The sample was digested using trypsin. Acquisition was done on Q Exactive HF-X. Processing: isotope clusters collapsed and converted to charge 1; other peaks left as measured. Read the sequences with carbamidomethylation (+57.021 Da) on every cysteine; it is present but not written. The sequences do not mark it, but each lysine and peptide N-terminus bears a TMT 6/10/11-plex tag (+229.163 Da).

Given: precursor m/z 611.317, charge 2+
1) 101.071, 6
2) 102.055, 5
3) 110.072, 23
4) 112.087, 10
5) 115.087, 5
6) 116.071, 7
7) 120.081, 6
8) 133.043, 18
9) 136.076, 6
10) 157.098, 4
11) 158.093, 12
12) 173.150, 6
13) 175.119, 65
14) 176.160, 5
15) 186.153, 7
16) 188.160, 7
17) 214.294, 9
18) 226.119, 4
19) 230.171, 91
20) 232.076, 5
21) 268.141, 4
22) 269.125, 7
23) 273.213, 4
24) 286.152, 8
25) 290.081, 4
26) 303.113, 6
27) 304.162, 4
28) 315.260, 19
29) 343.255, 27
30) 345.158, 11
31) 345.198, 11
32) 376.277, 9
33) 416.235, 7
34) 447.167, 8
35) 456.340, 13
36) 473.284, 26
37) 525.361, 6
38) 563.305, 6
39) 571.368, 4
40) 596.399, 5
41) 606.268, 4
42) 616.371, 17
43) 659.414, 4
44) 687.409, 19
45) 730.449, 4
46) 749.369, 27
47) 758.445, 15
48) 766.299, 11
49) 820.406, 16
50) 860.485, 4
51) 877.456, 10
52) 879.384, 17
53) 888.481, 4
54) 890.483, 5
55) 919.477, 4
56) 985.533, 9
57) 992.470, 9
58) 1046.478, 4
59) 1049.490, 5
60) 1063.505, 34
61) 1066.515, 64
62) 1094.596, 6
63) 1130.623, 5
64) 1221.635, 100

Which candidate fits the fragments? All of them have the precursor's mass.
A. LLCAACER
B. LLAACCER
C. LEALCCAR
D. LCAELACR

A, namely LLCAACER. The matched b and y ions number 10 for A, 7 for B, 3 for C and 3 for D.

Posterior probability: 0.99
Marked peaks:
102.055 imm(E)
112.087 imm(R-NH3)
133.043 imm(C(cam))
158.093 y1-NH3
175.119 y1
230.171 tag ion
286.152 y2-H2O
303.113 int CAA
304.162 y2
315.260 a1
343.255 b1
345.158 int LCA
447.167 y3-NH3
456.340 b2
606.268 y5
616.371 b3
659.414 a4
687.409 b4
730.449 a5
758.445 b5
766.299 y6
879.384 y7
1221.635 precursor